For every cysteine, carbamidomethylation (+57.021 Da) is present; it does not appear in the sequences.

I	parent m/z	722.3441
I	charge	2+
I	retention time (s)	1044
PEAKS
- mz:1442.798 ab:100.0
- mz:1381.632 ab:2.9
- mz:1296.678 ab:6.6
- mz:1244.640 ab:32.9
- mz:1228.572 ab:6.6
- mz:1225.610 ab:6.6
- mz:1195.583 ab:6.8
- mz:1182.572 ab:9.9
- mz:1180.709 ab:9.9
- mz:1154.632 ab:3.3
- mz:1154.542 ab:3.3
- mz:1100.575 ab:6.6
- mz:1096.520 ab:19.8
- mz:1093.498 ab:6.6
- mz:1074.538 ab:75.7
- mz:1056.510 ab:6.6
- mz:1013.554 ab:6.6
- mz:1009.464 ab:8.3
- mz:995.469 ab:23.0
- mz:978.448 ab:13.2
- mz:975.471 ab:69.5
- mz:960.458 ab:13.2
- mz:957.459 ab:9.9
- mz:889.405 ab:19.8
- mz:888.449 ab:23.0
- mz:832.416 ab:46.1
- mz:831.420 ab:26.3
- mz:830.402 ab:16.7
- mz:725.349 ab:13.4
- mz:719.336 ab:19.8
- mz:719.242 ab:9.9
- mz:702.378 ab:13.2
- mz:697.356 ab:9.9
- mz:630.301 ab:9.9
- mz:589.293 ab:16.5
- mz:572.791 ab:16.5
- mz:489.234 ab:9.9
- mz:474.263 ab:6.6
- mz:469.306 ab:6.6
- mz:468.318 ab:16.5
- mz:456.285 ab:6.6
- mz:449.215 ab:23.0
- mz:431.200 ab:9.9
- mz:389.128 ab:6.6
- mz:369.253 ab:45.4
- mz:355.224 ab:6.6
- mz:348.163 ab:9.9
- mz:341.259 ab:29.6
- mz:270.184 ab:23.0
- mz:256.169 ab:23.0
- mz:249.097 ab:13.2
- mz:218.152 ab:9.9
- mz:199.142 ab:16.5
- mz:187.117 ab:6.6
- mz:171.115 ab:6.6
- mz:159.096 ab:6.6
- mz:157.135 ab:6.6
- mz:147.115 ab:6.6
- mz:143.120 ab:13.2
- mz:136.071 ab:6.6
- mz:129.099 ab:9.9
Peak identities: 489.234 y5, 719.336 y7, 832.416 y8, 995.469 y9, 1096.520 y10, 1195.583 y11, 249.097 b2, 348.163 b3, 449.215 b4, 725.349 b6, 978.448 y9-NH3, 589.293 y11-H2O²⁺, 431.200 b4-H2O, 1009.464 b9-NH3, 697.356 a6
Sequences that fit:
- (pyro)-QHVTYLTEAADGR	0.99
Calculated mass: 1442.6790 Da
Mass error: -3.7 ppm
Matched intensity: 24%
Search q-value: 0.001
Measured neutral mass: 1442.674 Da
Residues the ladder does not order: Q1-H2, T7-E8, A9-R13

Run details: Conditions of this sample: organism: Schwanniomyces etchellsii; strain: CECT 11406; material: yeast cells. Proteins were proteolysed with trypsin. The experiment used TripleTOF 6600+ as its mass spectrometer.